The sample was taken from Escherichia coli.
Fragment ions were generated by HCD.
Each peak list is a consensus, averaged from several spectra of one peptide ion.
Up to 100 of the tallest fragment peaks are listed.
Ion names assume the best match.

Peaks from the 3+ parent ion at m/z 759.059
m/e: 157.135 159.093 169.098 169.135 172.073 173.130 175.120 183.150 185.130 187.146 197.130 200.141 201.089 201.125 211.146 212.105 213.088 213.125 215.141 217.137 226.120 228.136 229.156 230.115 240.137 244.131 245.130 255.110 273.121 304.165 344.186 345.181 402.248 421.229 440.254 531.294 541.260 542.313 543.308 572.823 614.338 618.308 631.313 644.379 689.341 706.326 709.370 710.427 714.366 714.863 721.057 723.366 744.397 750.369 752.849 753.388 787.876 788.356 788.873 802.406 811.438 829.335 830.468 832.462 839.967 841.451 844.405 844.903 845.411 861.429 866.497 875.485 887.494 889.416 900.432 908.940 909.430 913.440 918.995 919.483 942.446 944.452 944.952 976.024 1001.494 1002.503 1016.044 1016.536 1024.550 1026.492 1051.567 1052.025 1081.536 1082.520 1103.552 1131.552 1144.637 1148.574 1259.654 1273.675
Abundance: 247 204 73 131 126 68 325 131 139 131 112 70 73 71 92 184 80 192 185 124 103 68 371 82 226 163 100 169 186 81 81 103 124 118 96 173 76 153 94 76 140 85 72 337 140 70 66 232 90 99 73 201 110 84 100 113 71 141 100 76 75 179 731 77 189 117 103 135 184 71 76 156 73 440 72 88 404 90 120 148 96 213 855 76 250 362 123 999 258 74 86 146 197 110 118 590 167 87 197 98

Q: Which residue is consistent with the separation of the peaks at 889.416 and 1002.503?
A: The step is 113.087; leucine or isoleucine (L/I) has residue mass 113.084 and matches it.

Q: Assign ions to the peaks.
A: 175.120 -> y1 +R, 402.248 -> y3 +VQ, 531.294 -> y4 +E, 644.379 -> y5 +L, 830.468 -> y6 +W, 1016.536 -> y7 +W, 1144.637 -> y8 +K, 572.823 -> y8++, 1273.675 -> y9 +E, 618.308 -> b5, 689.341 -> b6 +A, 345.181 -> b6++, 889.416 -> b8 +AE, 1002.503 -> b9 +L, 1131.552 -> b10 +E, 1259.654 -> b11 +K, 723.366 -> b12++ +W, 255.110 -> b2-NH3, 714.366 -> b12-H2O++, 714.863 -> b12-NH3++, 861.429 -> a8, 1103.552 -> a10, 753.388 -> parent-NH3+++, 159.093 -> imm. W

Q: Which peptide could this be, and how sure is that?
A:
  DRQAFAAELEKWWLEVQR - near certain